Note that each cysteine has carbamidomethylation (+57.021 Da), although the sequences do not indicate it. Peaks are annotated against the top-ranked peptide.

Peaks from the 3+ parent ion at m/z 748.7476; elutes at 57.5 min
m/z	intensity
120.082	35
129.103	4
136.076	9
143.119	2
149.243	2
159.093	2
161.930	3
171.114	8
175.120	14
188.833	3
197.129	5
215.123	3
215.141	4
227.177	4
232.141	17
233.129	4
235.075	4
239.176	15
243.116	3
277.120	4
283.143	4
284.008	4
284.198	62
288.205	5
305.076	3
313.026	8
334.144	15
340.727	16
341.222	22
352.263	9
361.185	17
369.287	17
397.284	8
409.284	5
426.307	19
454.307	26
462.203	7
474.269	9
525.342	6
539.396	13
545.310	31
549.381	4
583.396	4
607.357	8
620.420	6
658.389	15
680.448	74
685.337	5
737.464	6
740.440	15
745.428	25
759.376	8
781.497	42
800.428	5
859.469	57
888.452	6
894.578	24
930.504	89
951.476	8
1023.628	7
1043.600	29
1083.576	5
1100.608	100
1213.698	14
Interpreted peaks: 175.120 y1 +R, 232.141 y2 +G, 361.185 y3 +E, 474.269 y4 +I, 545.310 y5 +A, 658.389 y6 +L, 745.428 y7 +S, 859.469 y8 +N, 930.504 y9 +A, 1043.600 y10 +L, 1100.608 y11 +G, 1213.698 y12 +L, 607.357 y12²⁺, 1083.576 y11-NH3, 740.440 y15-NH3²⁺, 143.119 int. LG-CO, 171.114 int. LG, 227.177 int. LL, 284.198 int. LGL, 341.222 int. GLLG, 397.284 int. LGLL, 136.076 imm. Y
Assignment: [Acetyl]-ANYSAAKLGLLGLANSLAIEGR
P(correct): 90%
Mods: acetylation on the N-terminus
Elemental formula: C99H166N28O31
Calculated monoisotopic mass: 2243.2274 Da
Bond coverage: 12 of 21
Organism: Homo sapiens
Likely also present: M[Oxidation]SVQPTVSLGGFEITPPVVLR [z=3] - 235.075 b2, 288.205 y2, 334.144 b3, 462.203 b4, 583.396 y5, 680.448 y6, 759.376 b7, 781.497 y7, 894.578 y8, 1023.628 y9

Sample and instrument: In terms of species, the sample is from Homo sapiens. These are HCD spectra.